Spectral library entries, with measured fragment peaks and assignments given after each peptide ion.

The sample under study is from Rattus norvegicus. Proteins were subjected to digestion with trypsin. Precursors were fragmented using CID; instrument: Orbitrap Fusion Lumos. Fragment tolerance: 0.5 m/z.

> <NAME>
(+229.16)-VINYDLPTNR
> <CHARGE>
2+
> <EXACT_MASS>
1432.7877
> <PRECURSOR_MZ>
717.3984
          m/z    norm. int.    annotation
       230.22          0.05
       301.25          0.03            a1
       329.26          0.07            b1
       390.21          0.04            y3
       427.17          0.01
       442.30          0.06            b2
       453.25          0.02
       461.21          0.01
       470.21          0.04         y4-17
       487.23          0.07            y4
       489.25          0.05
       529.32          0.01
       545.78          0.01
       556.33          0.05            b3
       582.32          0.02         y5-18
       583.27          0.03         y5-17
       586.25          0.01
       599.63          0.01
       600.35          0.94            y5
       601.40          0.03          y5+i
       669.49          0.01
       685.25          0.01
       686.38          0.01
       689.71          0.01
       691.32          0.02
       695.56          0.04
       699.55          0.03
       700.38          0.02
       701.31          0.02
       708.24          0.04
       708.92          0.11
       710.15          0.01
       737.48          0.01
       762.37          0.01
       764.53          0.01
       817.36          0.01
       833.35          0.02
       834.43          1.00            b5
       835.34          0.04          b5+i
       878.35          0.02
       947.53          0.15            b6
       948.38          0.01          b6+i
       992.54          0.08            y8
      1088.36          0.01
      1105.57          0.13            y9
      1204.70          0.03
      1258.61          0.01
      1259.73          0.03            b9
      1275.70          0.06
      1276.72          0.04
      1277.65          0.03
      1279.60          0.01
Conf.: 99%

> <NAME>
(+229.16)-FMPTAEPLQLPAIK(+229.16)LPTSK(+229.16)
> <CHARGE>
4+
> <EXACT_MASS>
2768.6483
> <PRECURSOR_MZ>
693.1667
          m/z    norm. int.    annotation
       339.15          0.06
       376.33          0.07            y1
       465.65          0.02
       471.64          0.19        y9(3+)
       473.26          0.07
       474.36          0.04
       502.37          0.04
       546.08          0.03
       559.06          0.05
       562.55          0.02
       566.35          0.05
       578.01          0.03
       592.40          0.03
       605.89          0.03
       610.67          0.05
       616.23          0.04
       619.44          0.03
       622.13          0.29       y13(3+)
       622.84          0.14 b9(2+) or y7(2+)
       623.53          0.05
       627.52          0.12
       635.59          0.03
       639.77          0.08
       640.39          0.05
       643.55          0.03
       651.97          0.04
       652.93          0.03
       657.34          0.03
       661.40          0.16            y4
       662.27          0.04          y4+i
       665.19          0.05
       666.32          0.06
       668.15          0.03
       670.92          0.03
       672.21          0.04
       673.96          0.04
       675.33          0.05
       676.17          0.02
       678.83          0.06
       679.49          0.78       b10(2+)
       680.77          0.03
       684.09          0.10
       706.41          0.10            b4
       707.05          1.00        y9(2+)
       708.10          0.03
       743.84          0.03
       746.03          0.08
       746.92          0.02
       752.47          0.04
       754.73          0.03
       763.53          0.12 y10(2+) or b12(2+)
       777.38          0.03            b5
       788.72          0.03
       802.76          0.17
       820.34          0.02
       823.14          0.03
       827.66          0.10       y11(2+)
       869.11          0.02
       906.44          0.26            b6
       907.36          0.03          b6+i
       932.42          0.04
      1055.27          0.03       b15(2+)
      1357.71          0.05           b10
      1358.79          0.03         b10+i
Conf.: 99%

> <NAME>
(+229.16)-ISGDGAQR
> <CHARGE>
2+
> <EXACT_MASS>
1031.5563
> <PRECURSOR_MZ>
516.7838
          m/z    norm. int.    annotation
       158.07          0.01
       175.10          0.06            y1
       230.17          0.10
       268.13          0.01
       269.04          0.02
       286.10          0.04         y2-17
       315.19          0.07            a1
       330.16          0.01
       342.62          0.01
       343.22          0.11            b1
       365.77          0.03
       374.12          0.01
       396.17          0.01
       414.23          0.03         y4-17
       430.32          0.04            b2
       431.23          1.00            y4
       432.26          0.01          y4+i
       459.11          0.01
       487.10          0.02
       495.77          0.03
       498.86          0.01
       501.78          0.02
       504.43          0.01
       505.32          0.02
       507.86          0.18 parent-18(2+)
       528.33          0.02
       530.27          0.02
       601.38          0.02
       602.29          0.99            b4
       603.23          0.06
       659.32          0.09            b5
       690.28          0.21            y7
       691.26          0.01          y7+i
       702.42          0.03            a6
       712.41          0.02         b6-18
       730.34          0.18            b6
       803.32          0.06
       830.38          0.03            a7
       858.41          0.16            b7
       859.26          0.03          b7+i
       874.41          0.16
       875.43          0.11
       876.42          0.06
       877.44          0.01
       878.41          0.04
Conf.: 99%